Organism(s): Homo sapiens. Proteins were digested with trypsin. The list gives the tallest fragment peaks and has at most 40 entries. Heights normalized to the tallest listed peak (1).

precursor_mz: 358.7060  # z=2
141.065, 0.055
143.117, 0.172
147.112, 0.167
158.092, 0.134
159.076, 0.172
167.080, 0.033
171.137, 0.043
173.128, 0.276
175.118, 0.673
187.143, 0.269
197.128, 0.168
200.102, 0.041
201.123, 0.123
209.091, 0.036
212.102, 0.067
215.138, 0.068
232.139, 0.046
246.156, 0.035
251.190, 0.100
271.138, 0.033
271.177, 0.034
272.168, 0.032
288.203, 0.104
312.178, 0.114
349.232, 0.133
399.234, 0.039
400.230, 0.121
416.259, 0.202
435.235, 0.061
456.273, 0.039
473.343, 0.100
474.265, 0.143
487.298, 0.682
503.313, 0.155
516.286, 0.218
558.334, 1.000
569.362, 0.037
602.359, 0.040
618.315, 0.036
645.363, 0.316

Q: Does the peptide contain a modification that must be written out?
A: None to report.

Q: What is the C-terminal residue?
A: R, arginine.

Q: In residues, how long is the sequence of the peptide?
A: A total of 7 residues.

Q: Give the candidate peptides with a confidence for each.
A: ASAAQLR, near certain, 99%

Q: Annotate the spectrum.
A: y1+ 175.118 | y2+ 288.203 | y3+ 416.259 | y4+ 487.298 | y5+ 558.334 | y6+ 645.363 | b2+ 159.076 | y1-NH3+ 158.092 | y2-NH3+ 271.177 | y3-NH3+ 399.234 | b2-H2O+ 141.065 | b3-H2O+ 212.102 | AQ internal 200.102 | AAQ internal 271.138

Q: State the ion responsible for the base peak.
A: The ion at m/z 558.334 is y5+, corresponding to the last 5 residues (AAQLR), charge 1+.

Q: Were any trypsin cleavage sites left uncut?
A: Count: 0.